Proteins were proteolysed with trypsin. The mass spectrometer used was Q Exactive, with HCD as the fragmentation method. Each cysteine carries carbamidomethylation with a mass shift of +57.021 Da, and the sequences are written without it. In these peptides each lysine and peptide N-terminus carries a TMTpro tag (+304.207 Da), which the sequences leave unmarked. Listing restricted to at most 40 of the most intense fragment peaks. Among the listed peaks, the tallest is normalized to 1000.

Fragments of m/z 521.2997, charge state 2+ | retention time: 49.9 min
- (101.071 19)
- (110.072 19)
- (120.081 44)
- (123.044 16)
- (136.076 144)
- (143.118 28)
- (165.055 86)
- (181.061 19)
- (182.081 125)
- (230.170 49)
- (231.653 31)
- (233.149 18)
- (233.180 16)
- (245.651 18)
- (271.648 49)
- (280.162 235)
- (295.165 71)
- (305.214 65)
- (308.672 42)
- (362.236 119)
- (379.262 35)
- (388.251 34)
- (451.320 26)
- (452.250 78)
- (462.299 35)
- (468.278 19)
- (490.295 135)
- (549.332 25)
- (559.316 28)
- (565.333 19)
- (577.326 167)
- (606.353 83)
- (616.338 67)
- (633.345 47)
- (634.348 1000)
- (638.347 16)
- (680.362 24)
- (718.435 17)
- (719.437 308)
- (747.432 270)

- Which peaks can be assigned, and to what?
  y1 182.081
y2 295.165
y6 680.362
b1 362.236
b2 490.295
b3 577.326
b4 634.348
b5 747.432
b3-H2O 559.316
b4-H2O 616.338
a2 462.299
a3 549.332
a4 606.353
a5 719.437
imm(Q) 101.071
imm(Y) 136.076
tag ion 305.214

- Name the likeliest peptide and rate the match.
  - GQSGIIY | firm